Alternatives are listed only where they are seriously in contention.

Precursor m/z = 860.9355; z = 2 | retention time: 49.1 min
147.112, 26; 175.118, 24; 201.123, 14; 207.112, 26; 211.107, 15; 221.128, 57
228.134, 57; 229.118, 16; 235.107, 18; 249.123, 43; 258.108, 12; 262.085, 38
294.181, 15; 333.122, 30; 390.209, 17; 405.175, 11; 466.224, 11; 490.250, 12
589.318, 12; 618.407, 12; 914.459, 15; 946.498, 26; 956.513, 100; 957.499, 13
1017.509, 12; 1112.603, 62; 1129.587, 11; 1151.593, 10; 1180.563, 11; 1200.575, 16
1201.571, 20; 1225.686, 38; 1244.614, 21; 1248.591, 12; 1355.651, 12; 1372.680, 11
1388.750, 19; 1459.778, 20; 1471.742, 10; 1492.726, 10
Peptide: NM(+15.99)AYLGVPILQDSGAR
Conf.: probable
Modified residues: oxidation on M2
Mass error: -2.9 ppm
Backbone bonds with an ion: 7 of 15
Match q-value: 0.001
Measured neutral mass: 1719.856 Da
Ions assigned: y1 175.12, b2 262.09, b3 333.12, y4 390.21, y9 956.51, y11 1112.60, y12 1225.69, y13 1388.75, y14 1459.78

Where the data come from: The digest was prepared with trypsin. Acquired on Orbitrap Fusion Lumos.